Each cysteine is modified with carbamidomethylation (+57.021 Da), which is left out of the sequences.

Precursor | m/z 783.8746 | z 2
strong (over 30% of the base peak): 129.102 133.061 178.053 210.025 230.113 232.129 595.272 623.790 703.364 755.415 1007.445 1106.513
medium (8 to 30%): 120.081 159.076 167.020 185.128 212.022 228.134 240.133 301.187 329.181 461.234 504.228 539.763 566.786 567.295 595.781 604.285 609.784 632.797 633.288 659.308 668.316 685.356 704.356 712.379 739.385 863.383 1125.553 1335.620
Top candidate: TGTKDTVCSGVTGAVN
P(correct): 99%
Mods: only the fixed ones | Chemical formula: C62H107N19O26S | Explained intensity: 45% | Cleavages seen: 8 of 15 | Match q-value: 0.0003 | Protein: Perilipin-4 (PLIN4, Q96Q06) | Residues: 925-940 | Neutral mass: 1565.735 Da | Cleavage: one end was not made by the enzyme | Residues whose order the peaks leave open: T1-G2, T3-V7, S9-G10, T12-G13
Ions assigned: 133.061 (y1) | 159.076 (b2) | 228.134 (int(GAV)) | 230.113 (int(TGA)) | 232.129 (y2) | 329.181 (int(VTGA)) | 461.234 (y5) | 504.228 (b10++) | 623.790 (b13-H2O++) | 632.797 (b13++) | 659.308 (b14-H2O++) | 668.316 (b14++) | 685.356 (b7-H2O) | 703.364 (b7) | 704.356 (y8) | 1007.445 (b10) | 1106.513 (b11) | 1335.620 (b14)

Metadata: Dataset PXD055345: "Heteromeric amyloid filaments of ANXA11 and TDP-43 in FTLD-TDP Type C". The sample originates from Homo sapiens. The sample: material: prefrontal cortex, sarkosyl-insoluble filament extract; clinical group: FTLD-TDP type C; extract: sarkosyl-insoluble, chymotrypsin digest; fraction: 1. Protein cleavage by chymotrypsin. Fragmentation: HCD; instrument: Q Exactive Plus.